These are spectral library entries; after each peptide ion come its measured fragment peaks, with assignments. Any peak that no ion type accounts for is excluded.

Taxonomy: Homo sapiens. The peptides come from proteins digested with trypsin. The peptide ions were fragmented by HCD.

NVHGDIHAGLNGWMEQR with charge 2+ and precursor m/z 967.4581
110.072 51 imm. H
175.119 36 y1
186.123 16 a2
303.178 34 y2
310.113 24 int. HGD
333.166 30 b3-H2O
342.176 23 int. GLNG
351.178 40 b3
408.199 7 b4
423.196 23 int. HGDI
432.220 9 y3
523.227 58 b5
608.314 8 a6
636.309 39 b6
649.802 7 y11(2+)
650.305 7 y11(2+) 13C
745.374 7 a7
773.369 31 b7
792.368 20 y14(2+)
806.357 24 y6
844.399 22 b8
860.904 100 y15(2+)
920.399 17 y7
958.448 16 precursor-H2O(2+)
958.947 64 precursor-NH3(2+)
1090.513 57 y9
1161.549 49 y10
1298.609 59 y11
1411.689 28 y12
1583.743 38 y14
Est. probability: 0.99

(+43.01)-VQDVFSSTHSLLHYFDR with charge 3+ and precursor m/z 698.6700
120.080 100 imm. F
136.075 70 imm. Y
143.081 19 b1
158.092 24 y1-NH3
173.128 16 int. SL-CO
175.118 47 y1
201.122 21 int. SL
207.112 28 int. FS-CO
235.106 28 int. FS
244.091 36 int. QD
343.161 32 int. QDV
386.166 30 b3
420.186 12 y3-NH3
437.213 15 y3
594.300 22 y9(2+)
600.272 26 y4
644.825 12 y10(2+)
688.339 16 y11(2+)
731.851 37 y12(2+)
737.331 46 y5
796.884 14 y13-NH3(2+)
805.387 76 y13(2+)
850.413 25 y6
854.925 16 y14(2+)
912.431 41 y15(2+)
963.509 18 y7
967.949 16 y16-NH3(2+)
1050.532 31 y8
1187.595 13 y9
1188.593 15 y9 13C
Est. probability: 0.99

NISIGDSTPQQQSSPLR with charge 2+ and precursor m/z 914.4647
175.118 4 y1
200.139 37 a2
201.123 4 int. IS
211.107 2 b2-NH3
228.134 39 b2
297.155 42 b3-H2O
315.165 14 b3
373.171 8 int. SIGD
385.256 19 y3
410.239 15 b4-H2O
472.286 11 y4
520.778 3 y9(2+)
559.316 10 y5
687.373 14 y6
700.836 5 y13(2+)
770.361 3 b8-H2O
815.436 10 y7
1040.548 100 y9
1141.596 17 y10
1228.626 16 y11
1343.649 8 y12
1382.663 4 y13-H2O
1400.677 52 y13
1513.748 9 y14
1600.802 13 y15
Est. probability: 0.99